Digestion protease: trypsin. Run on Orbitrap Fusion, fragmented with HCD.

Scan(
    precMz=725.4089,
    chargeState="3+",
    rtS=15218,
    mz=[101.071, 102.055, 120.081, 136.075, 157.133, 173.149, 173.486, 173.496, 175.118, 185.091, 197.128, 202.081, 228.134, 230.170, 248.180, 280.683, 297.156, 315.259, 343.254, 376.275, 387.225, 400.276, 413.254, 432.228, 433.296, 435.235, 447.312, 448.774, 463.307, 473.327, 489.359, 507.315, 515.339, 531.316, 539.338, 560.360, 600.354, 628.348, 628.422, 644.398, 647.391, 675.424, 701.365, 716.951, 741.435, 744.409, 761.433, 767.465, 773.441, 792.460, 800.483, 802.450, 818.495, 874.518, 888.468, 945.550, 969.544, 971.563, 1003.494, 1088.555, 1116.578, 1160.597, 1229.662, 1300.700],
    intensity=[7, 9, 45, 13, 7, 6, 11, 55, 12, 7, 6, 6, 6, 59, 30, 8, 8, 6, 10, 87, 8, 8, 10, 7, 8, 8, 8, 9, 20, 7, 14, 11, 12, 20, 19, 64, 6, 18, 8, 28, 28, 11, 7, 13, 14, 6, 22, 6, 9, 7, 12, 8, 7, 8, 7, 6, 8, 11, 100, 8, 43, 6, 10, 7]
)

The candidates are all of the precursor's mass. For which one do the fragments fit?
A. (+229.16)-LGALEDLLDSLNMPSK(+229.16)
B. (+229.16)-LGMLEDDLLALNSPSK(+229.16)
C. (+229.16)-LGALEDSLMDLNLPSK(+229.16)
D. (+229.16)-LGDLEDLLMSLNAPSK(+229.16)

B fits best. In terms of matched b and y ions, the counts are 6 for A, 18 for B, 6 for C and 8 for D.

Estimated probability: 99%
Explained peaks: [(102.055, "imm(E)"), (185.091, "SP internal"), (202.081, "NS internal"), (228.134, "LN internal"), (230.170, "tag ion"), (280.683, "y3++"), (315.259, "a1"), (343.254, "b1"), (376.275, "y1"), (400.276, "b2"), (463.307, "y2"), (531.316, "b3"), (560.360, "y3"), (644.398, "b4"), (647.391, "y4"), (744.409, "y5-NH3"), (761.433, "y5"), (773.441, "b5"), (874.518, "y6"), (888.468, "b6"), (945.550, "y7"), (1003.494, "b7"), (1116.578, "b8"), (1229.662, "b9"), (1300.700, "b10")]